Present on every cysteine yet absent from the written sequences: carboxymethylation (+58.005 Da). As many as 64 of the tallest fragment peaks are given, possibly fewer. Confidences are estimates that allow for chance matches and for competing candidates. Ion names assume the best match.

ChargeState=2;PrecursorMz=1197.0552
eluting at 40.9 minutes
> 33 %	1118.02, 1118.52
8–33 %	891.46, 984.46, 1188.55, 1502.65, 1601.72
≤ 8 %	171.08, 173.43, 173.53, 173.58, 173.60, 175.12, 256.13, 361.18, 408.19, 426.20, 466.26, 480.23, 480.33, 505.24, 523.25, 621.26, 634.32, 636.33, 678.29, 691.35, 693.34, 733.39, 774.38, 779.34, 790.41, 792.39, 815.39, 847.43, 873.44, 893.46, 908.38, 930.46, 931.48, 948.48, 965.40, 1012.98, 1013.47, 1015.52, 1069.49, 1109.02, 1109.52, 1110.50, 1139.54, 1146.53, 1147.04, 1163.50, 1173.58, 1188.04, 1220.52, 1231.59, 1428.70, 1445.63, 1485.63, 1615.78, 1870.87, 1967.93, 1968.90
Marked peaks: 175.12 is y1; 361.18 is y3; 621.26 is y5; 678.29 is y6; 779.34 is y7; 908.38 is y8; 965.40 is y9; 1163.50 is y11; 1220.52 is y12; 1445.63 is y14; 1502.65 is y15; 1601.72 is y16; 1870.87 is y19; 1967.93 is y20; 984.46 is y20++; 1012.98 is y21++; 1069.49 is y22++; 1118.02 is y23++; 1146.53 is y24++; 256.13 is b3; 426.20 is b5; 523.25 is b6; 792.39 is b9; 891.46 is b10; 948.48 is b11; 1173.58 is b13; 1428.70 is b16; 1485.63 is y15-NH3; 1109.02 is y23-H2O++; 1109.52 is y23-NH3++; 408.19 is b5-H2O; 505.24 is b6-H2O; 774.38 is b9-H2O; 873.44 is b10-H2O; 930.46 is b11-H2O; 1188.04 is p-H2O++; 1188.55 is p-NH3++; 171.08 is int P[Oxidation]G; 466.26 is int PP[Oxidation]GVV; 1013.47 is y21++ M+1; 1118.52 is y23++ M+1; 1147.04 is y24++ M+1
Call: TGPP[Oxidation]GPP[Oxidation]GVVGPQGPTGETGP[Oxidation]M[Oxidation]GER (75%)
Observed mass: 2392.096 Da

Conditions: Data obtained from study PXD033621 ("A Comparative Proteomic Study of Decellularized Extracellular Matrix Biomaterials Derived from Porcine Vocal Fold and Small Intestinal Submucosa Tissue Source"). The sample was sourced from Sus scrofa. Sample details: material: small intestinal submucosa; treatment: decellularized (commercial). Digestion was done with trypsin. The mass spectrometer was Orbitrap Fusion.